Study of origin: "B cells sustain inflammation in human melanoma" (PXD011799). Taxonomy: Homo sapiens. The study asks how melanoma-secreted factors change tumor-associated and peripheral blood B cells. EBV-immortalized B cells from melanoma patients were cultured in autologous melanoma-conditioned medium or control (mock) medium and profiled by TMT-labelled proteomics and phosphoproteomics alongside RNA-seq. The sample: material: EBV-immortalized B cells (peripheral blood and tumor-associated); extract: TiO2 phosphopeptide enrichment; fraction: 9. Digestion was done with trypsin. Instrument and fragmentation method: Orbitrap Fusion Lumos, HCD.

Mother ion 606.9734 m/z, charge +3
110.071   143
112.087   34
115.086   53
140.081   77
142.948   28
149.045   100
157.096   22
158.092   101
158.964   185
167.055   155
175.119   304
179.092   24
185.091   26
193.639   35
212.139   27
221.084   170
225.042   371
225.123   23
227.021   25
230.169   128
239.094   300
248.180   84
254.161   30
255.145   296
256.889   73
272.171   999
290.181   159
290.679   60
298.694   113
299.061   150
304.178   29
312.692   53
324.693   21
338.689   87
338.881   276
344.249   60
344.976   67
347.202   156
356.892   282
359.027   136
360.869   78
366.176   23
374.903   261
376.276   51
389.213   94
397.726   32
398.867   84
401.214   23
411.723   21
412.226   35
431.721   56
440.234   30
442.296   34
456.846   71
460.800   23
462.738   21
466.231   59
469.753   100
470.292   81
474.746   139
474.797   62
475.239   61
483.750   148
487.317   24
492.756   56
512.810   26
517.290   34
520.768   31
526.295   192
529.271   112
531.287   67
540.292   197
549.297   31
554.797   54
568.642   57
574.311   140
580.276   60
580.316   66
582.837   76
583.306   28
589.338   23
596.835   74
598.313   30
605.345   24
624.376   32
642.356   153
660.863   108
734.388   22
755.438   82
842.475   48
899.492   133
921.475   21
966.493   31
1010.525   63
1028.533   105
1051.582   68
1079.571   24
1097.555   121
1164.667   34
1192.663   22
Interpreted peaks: y1 +R = 175.119 | y2 +P = 272.171 | y3 +E = 401.214 | y4 +Q = 529.271 | y5 +L = 642.356 | y6 +L = 755.438 | y7 +S = 842.475 | y8 +G = 899.492 | y9 +E = 1028.533 | b1²⁺ +[TMT6plex]-R = 193.639 | b2 +T = 487.317 | b3 +H = 624.376 | b3²⁺ = 312.692 | y1-NH3 = 158.092 | y2-H2O = 254.161 | y2-NH3 = 255.145 | y9-H2O = 1010.525 | y10-H3PO4 = 1097.555 | b2-NH3 = 470.292 | b3-NH3²⁺ = 304.178 | b4-H3PO4²⁺ = 347.202 | b5-H3PO4²⁺ = 411.723 | b6-H3PO4²⁺ = 440.234 | b7-H3PO4 = 966.493 | b7-H3PO4²⁺ = 483.750 | b8-H3PO4 = 1079.571 | b8-H3PO4²⁺ = 540.292 | b8-H2O²⁺ = 580.276 | b9-H3PO4 = 1192.663 | b9-H3PO4²⁺ = 596.835 | b10-H3PO4²⁺ = 660.863 | precursor-H3PO4³⁺ = 574.311 | H immonium = 110.071 | R-NH3 immonium = 112.087 | tag ion = 230.169
What it could be: {"[TMT6plex]-RTHS[Phospho]EGSLLQEPR": 0.99}
Modified residues: a TMT 6/10/11-plex tag on the N-terminus and phosphorylation on S4
Share of listed intensity explained: 43%
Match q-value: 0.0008
Observed mass: 1817.898 Da
Stretches of unproven order: none